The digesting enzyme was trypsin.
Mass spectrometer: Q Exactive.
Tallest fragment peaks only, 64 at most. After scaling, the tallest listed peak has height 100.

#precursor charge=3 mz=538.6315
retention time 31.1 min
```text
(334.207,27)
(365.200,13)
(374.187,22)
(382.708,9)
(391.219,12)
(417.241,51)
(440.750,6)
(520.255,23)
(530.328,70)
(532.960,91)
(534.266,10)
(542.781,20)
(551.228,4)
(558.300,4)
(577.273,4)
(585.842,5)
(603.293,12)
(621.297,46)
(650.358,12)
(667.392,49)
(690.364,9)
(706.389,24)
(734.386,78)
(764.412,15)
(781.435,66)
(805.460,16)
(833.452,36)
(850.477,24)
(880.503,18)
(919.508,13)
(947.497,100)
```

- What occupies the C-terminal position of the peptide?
  R, arginine.

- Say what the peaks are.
  y3	417.241
y4	530.328
y5	667.392
y6	781.435
y6²⁺	391.219
y7	880.503
y7²⁺	440.750
b4	520.255
b5	621.297
b6	734.386
b7	833.452
b8	947.497
b9²⁺	542.781
y5-NH3	650.358
y6-NH3	764.412
y6-NH3²⁺	382.708
b3-NH3	374.187
b5-H2O	603.293
b9-NH3²⁺	534.266
a6	706.389
a7	805.460
precursor-NH3³⁺	532.960

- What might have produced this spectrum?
  SRFETLVNHLIER (prob. 0.99)

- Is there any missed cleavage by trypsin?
  1 missed: after R2.

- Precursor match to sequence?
  Theoretical m/z = 538.6301, thus error = +2.6 ppm.

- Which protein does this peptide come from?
  Heat shock 70 kDa protein 10, mitochondrial (HSP70-10, Q9LDZ0), residues 352 to 364; it is shared, with other genes numbering 3.